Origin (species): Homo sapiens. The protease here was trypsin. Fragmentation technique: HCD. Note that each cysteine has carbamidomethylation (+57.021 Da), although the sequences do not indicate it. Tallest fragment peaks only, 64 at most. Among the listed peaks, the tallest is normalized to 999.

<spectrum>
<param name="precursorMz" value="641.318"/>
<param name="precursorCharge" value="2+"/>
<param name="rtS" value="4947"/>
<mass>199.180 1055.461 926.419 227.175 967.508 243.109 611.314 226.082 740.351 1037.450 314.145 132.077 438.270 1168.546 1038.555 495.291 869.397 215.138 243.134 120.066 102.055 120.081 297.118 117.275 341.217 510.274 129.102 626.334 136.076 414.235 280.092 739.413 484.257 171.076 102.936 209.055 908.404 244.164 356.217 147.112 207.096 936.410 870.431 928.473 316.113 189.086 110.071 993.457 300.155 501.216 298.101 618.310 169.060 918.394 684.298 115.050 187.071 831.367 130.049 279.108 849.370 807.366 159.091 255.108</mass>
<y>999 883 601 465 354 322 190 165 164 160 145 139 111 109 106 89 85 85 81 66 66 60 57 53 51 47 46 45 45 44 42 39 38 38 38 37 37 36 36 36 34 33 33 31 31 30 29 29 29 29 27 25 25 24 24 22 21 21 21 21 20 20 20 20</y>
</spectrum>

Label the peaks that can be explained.
120.066 y1+, 207.096 y2+, 611.314 y5+, 740.351 y6+, 869.397 y7+, 926.419 y8+, 1055.461 y9+, 1168.546 y10+, 227.175 b2+, 356.217 b3+, 928.473 b8+, 102.055 y1-H2O+, 189.086 y2-H2O+, 908.404 y8-H2O+, 1037.450 y9-H2O+, 199.180 a2+, 169.060 int. EG-H2O, 187.071 int. EG, 215.138 int. LE-CO, 243.134 int. LE, 298.101 int. EGE-H2O, 300.155 int. LEG, 316.113 int. EGE, 120.081 imm(F)

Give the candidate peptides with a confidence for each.
1. LLEGEETRFST | 0.99

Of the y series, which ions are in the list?
y1, y2, y5, y6, y7, y8, y9 and y10.